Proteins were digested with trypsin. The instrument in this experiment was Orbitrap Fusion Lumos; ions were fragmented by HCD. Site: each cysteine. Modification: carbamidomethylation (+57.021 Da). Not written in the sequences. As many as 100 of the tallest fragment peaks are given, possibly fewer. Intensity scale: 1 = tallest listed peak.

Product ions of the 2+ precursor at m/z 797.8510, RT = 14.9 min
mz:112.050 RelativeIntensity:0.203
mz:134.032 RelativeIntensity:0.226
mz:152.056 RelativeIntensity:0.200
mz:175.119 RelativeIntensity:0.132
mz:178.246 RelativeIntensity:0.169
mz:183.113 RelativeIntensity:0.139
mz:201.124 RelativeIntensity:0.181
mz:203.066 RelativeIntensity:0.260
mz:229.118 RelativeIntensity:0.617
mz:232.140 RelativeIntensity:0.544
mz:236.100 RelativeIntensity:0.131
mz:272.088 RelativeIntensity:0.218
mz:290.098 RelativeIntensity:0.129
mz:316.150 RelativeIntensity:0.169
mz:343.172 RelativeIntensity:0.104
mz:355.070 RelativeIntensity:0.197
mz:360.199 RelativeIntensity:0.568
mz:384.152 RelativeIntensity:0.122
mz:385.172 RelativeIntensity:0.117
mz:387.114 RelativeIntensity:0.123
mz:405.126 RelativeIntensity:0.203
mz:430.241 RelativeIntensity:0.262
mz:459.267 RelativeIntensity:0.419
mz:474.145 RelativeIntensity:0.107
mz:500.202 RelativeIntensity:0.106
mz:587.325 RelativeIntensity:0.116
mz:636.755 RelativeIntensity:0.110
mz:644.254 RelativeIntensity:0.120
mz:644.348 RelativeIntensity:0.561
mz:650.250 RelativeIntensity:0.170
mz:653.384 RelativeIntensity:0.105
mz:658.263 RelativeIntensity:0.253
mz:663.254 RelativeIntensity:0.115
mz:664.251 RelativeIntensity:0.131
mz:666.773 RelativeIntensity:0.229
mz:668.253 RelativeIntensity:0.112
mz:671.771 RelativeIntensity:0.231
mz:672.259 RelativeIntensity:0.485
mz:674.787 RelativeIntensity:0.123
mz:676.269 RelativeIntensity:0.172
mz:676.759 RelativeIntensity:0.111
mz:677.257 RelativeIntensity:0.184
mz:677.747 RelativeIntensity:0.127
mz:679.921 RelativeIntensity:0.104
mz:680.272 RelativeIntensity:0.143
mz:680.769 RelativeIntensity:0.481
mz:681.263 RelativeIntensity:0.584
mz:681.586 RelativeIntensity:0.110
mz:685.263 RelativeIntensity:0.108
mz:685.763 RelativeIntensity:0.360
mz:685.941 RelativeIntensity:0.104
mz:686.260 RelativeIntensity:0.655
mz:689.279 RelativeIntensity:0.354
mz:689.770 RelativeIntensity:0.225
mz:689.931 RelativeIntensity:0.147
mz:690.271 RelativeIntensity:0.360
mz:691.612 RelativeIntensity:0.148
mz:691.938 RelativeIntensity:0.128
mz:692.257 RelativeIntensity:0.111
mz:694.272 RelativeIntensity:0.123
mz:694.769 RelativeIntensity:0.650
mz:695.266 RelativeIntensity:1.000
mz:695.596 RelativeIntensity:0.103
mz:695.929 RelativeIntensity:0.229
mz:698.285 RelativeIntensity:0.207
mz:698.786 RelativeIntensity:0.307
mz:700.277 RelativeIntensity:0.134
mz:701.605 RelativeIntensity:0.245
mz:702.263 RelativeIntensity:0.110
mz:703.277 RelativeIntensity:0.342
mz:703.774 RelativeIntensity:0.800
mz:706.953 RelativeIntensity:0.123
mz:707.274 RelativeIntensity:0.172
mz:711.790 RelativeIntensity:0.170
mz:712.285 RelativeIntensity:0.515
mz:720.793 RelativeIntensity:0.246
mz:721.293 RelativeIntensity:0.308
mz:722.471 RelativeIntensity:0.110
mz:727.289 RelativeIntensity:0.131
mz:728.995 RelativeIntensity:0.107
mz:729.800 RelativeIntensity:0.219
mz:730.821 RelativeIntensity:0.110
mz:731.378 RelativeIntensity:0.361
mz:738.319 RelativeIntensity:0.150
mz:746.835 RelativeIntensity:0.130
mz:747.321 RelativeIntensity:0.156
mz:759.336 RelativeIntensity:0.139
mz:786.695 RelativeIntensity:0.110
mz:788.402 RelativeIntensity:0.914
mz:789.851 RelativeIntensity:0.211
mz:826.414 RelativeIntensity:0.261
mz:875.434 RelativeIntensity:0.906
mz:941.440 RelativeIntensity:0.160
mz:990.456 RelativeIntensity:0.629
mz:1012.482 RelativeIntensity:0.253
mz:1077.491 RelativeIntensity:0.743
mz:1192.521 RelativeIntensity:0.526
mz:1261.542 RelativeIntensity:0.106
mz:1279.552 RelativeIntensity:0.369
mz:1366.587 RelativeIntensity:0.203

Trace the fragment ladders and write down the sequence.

The precursor m/z of 797.8510 at charge 2+ translates to a neutral mass of 1593.687 Da.

Reading the y ions from the C-terminus, with water plus a proton (19.018) as the start:
y1 175.119: +156.101 = R
y2 232.140: +57.021 = G
y3 360.199: +128.059 = Q
y4 459.267: +99.068 = V
y5 587.325: +128.058 = Q
y6 644.348: +57.023 = G
y7 731.378: +87.030 = S
y8 788.402: +57.024 = G
y9 875.434: +87.032 = S
y10 990.456: +115.022 = D
y11 1077.491: +87.035 = S
y12 1192.521: +115.030 = D
y13 1279.552: +87.031 = S
y14 1366.587: +87.035 = S
Delta (MH+ - last y): 228.11 = a gap that may be D + L/I, or E + V, or M + P (this step gives no order)

Stepping through the b ions from the N-terminus, beginning from a proton (1.007):
b2 229.118: +228.111 = a gap that may be D + L/I, or E + V, or M + P (this step gives no order)
b3 316.150: +87.032 = S

These steps get as far as {228.111}SSDSDSGSGQVQGR, leaving the gaps open.

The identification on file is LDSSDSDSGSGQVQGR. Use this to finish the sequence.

228.111 Da is LD, whose residues add up to 228.111.
Peptide mass: 1593.687 Da (calculated).

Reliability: 0.99
Matched peaks:
788.402	y8
875.434	y9
1077.491	y11
990.456	y10
229.118	b2
360.199	y3
644.348	y6
232.140	y2
1192.521	y12
459.267	y4
1279.552	y13
731.378	y7
272.088	internal DSS-H2O
1366.587	y14
405.126	internal DSSD
201.124	a2
316.150	b3
175.119	y1
290.098	internal DSS
674.787	y14-H2O²⁺
385.172	b4-H2O
587.325	y5
702.263	b7-H2O
1261.542	y13-H2O
500.202	b5-H2O
343.172	y3-NH3